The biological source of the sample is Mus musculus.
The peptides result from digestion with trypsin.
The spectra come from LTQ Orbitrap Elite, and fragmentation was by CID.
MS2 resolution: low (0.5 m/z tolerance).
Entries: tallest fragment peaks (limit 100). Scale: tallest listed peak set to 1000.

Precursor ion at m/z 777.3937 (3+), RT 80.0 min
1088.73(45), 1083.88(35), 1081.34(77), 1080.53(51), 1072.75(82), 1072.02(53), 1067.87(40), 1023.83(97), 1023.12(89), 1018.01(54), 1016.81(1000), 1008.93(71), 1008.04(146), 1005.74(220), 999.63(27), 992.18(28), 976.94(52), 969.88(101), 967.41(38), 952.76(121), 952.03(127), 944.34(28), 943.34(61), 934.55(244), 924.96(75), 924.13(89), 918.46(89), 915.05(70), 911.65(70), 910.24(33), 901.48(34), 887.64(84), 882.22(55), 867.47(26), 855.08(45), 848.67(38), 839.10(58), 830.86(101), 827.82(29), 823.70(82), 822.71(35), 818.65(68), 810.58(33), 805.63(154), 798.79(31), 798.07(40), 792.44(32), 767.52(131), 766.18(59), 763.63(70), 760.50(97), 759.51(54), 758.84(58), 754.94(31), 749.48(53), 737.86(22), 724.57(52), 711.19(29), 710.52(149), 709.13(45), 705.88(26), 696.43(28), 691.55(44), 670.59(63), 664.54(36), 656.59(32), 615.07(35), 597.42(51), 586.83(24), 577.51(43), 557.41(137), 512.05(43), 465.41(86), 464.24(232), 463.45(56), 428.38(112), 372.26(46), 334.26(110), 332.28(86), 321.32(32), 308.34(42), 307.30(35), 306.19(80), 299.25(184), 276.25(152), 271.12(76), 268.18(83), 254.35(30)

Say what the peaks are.
y17 2+ (1016.81) | y8 (934.55) | y4 (464.24) | y9 (1005.74) | b2 (299.25) | y7 (805.63) | y12 2+ (710.52) | b4 (557.41) | y16 2+ (952.03) | b3 (428.38) | b16 2+ (969.88) | y4 iso1 (465.41) | y15 2+ (887.64) | b7 (911.65) | b5 (670.59) | y6 (691.55) | y5 (577.51)

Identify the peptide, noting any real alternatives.
1. [+57.0215]-LQEEIQLREEAENNLAAFR (0.90)